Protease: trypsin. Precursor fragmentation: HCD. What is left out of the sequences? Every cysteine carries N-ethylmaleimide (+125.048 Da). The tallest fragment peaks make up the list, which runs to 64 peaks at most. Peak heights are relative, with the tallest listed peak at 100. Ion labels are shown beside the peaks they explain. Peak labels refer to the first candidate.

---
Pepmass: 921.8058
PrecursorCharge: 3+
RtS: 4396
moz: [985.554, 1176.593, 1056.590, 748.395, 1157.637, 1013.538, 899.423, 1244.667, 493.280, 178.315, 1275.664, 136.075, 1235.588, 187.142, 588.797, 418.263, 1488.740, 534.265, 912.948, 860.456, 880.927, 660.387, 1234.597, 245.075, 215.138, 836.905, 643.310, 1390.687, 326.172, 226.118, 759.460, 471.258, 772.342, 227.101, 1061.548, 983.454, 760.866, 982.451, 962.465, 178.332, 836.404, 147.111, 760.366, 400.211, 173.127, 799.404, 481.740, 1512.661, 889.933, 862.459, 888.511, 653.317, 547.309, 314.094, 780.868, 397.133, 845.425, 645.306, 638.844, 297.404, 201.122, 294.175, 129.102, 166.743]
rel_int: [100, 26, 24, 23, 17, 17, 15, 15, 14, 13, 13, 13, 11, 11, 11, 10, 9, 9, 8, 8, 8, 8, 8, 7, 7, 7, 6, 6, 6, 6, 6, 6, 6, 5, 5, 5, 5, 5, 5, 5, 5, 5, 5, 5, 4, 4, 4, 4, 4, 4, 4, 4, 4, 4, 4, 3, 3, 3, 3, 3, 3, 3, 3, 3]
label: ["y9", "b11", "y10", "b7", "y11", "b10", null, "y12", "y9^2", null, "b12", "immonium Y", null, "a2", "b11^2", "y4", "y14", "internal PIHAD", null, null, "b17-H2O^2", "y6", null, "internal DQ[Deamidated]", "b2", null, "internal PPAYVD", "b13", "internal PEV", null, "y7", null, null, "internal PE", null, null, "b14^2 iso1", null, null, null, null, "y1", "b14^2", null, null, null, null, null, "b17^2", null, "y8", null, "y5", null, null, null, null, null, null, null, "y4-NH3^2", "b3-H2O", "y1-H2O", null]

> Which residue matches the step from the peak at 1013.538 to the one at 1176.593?
A residue mass of 163.063, that of tyrosine (Y), matches the observed gap of 163.055.

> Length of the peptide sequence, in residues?
26 residues long.

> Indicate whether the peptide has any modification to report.
Yep: deamidation on Q14.

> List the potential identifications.
TLPIHADPPAYVDQ[Deamidated]STAPEVLETGIK
Certainty: secure

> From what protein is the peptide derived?
ATP synthase subunit beta (RHTO0S_15e02234g, A0A061BL56, Rhodotorula toruloides), residues 171 to 196 (shared; other genes: 2).